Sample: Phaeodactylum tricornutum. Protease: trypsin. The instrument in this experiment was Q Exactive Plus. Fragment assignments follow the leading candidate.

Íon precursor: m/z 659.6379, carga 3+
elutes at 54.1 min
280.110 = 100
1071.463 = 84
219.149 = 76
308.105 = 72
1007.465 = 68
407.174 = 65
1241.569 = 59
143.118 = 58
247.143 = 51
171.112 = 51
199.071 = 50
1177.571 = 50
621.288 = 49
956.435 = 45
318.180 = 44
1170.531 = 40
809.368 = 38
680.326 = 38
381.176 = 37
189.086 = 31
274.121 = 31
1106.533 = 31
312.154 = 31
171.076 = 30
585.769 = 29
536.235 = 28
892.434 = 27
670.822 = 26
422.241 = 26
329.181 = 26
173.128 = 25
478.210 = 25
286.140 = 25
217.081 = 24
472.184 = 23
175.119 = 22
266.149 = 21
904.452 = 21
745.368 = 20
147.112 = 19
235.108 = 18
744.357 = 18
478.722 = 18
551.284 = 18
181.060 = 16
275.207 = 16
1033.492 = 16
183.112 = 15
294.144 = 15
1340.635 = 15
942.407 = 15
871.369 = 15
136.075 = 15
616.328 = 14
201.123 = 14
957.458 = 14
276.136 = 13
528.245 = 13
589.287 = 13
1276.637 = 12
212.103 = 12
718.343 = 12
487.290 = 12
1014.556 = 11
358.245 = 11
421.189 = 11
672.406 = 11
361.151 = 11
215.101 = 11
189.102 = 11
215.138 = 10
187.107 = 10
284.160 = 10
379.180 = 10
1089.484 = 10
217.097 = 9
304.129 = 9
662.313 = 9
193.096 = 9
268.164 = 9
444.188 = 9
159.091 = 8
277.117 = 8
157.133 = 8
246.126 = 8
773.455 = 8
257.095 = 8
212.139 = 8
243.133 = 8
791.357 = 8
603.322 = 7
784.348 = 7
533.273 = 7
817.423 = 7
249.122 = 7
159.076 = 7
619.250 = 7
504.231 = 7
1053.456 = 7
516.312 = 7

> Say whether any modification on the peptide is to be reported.
Yes. Modification(s): carbamidomethylation on C4 and oxidation on M14.

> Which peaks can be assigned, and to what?
ion	m/z
y1	147.11
y2	275.21
y3	422.24
y4	551.28
y5	680.33
y6	809.37
y7	956.44
y7++	478.72
y8	1071.46
y8++	536.24
y9	1170.53
y9++	585.77
y10	1241.57
y10++	621.29
y11	1340.64
y11++	670.82
y12++	744.36
b2	217.08
y3-CH4SO	358.25
y4-CH4SO	487.29
y4-H2O	533.27
y5-CH4SO	616.33
y5-H2O	662.31
y6-CH4SO	745.37
y6-H2O	791.36
y7-CH4SO	892.43
y8-CH4SO	1007.47
y8-H2O	1053.46
y9-CH4SO	1106.53
y10-CH4SO	1177.57
y10-CH4SO++	589.29
y11-CH4SO	1276.64
b2-H2O	199.07
b3-H2O	312.15
b4-H2O	472.18
b5-H2O	619.25
a2	189.09
AVD internal	286.14
FVA internal	318.18
SLC[+57.0215] internal	361.15
C[+57.0215]FV internal	407.17
LC[+57.0215]F internal	421.19
C[+57.0215]FVA internal	478.21

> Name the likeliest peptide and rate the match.
ESLC[+57.0215]FVAVDFEEEM[+15.9949]KK
Est. probability: 0.99